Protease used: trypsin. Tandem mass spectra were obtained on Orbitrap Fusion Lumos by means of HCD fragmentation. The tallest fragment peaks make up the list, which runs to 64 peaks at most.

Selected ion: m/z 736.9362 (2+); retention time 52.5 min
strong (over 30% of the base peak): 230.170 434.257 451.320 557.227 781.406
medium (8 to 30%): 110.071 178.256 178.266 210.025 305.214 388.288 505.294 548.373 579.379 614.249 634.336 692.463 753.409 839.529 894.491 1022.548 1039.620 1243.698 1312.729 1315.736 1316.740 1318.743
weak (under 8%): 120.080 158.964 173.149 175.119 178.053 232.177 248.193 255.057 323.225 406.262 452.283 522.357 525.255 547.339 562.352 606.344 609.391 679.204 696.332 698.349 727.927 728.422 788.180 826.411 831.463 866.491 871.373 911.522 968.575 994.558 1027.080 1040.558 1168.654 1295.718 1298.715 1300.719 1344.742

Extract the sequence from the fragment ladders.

The precursor ion (m/z 736.9362, charge 2+) has a neutral mass of 1471.858 Da.

y series (read from the C-terminus; start 19.018, water plus a proton):
y1 451.320: +432.302 = K(+304.21)
y2 579.379: +128.059 = Q
y3 692.463: +113.084 = L/I
y4 839.529: +147.066 = F
y5 968.575: +129.046 = E
y6 1039.620: +71.045 = A
From: last y ion; to: whole peptide (MH+); difference: 433.25 = E with the terminal +304.21

b ladder, read from the N-terminal end, beginning with a proton (1.007):
b1 434.257: +433.250 = E with the terminal +304.21
b2 505.294: +71.037 = A
b3 634.336: +129.042 = E
b4 781.406: +147.070 = F
b5 894.491: +113.085 = L/I
b6 1022.548: +128.057 = Q
The gap from the last b ion to the whole peptide (MH+, less water) is 432.31, which corresponds to K(+304.21)

The sequence assigned to this spectrum is [+304.2071]-EAEFLQK[+304.2071], and its computed mass is 1471.853 Da. The mass differences alone cannot distinguish L from I.

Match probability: 99%
Peak labels:
120.080  immonium F
305.214  whole tag
406.262  a_1
434.257  b_1
451.320  y_1
505.294  b_2
562.352  y_2-NH3
579.379  y_2
606.344  a_3
634.336  b_3
692.463  y_3
727.927  precursor-H2O 2+
728.422  precursor-NH3 2+
753.409  a_4
781.406  b_4
839.529  y_4
866.491  a_5
894.491  b_5
968.575  y_5
994.558  a_6
1022.548  b_6
1039.620  y_6